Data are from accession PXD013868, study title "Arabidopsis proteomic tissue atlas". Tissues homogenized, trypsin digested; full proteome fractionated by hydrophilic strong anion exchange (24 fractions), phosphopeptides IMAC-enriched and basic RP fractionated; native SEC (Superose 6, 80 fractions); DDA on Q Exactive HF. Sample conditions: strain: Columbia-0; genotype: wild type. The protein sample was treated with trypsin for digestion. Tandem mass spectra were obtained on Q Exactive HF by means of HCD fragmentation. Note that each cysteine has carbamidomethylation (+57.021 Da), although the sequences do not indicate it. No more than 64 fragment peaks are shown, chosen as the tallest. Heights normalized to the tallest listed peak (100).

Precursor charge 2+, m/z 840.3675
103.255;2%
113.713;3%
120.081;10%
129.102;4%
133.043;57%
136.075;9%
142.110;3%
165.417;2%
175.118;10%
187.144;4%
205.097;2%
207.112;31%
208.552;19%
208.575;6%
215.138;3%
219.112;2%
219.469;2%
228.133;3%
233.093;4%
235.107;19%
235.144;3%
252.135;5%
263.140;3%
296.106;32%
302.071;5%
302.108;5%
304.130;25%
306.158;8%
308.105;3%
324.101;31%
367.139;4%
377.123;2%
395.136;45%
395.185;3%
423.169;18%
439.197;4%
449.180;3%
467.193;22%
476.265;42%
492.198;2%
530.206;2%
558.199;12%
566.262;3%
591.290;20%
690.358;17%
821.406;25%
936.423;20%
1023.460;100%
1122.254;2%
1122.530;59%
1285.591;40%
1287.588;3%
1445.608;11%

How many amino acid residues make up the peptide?
14 amino acid residues.

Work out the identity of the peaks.
| m/z | ion |
|---|---|
| 175.118 | y_1+ +R |
| 306.158 | y_2+ +M |
| 476.265 | y_4+ +GL |
| 591.290 | y_5+ +D |
| 690.358 | y_6+ +V |
| 821.406 | y_7+ +M |
| 936.423 | y_8+ +D |
| 1023.460 | y_9+ +S |
| 1122.530 | y_10+ +V |
| 1285.591 | y_11+ +Y |
| 1445.608 | y_12+ +C |
| 235.107 | b_2+ +SF |
| 395.136 | b_3+ +C |
| 558.199 | b_4+ +Y |
| 377.123 | b_3-H2O+ |
| 207.112 | a_2+ |
| 367.139 | a_3+ |
| 530.206 | a_4+ |
| 235.144 | internal-YV-CO |
| 263.140 | internal-YV |
| 296.106 | internal-CY-CO |
| 308.105 | internal-FC |
| 324.101 | internal-CY |
| 423.169 | internal-CYV |
| 120.081 | F immonium |
| 133.043 | C(cam) immonium |
| 136.075 | Y immonium |

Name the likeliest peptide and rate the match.
1. SFCYVSDMVDGLMR (prob. 99%)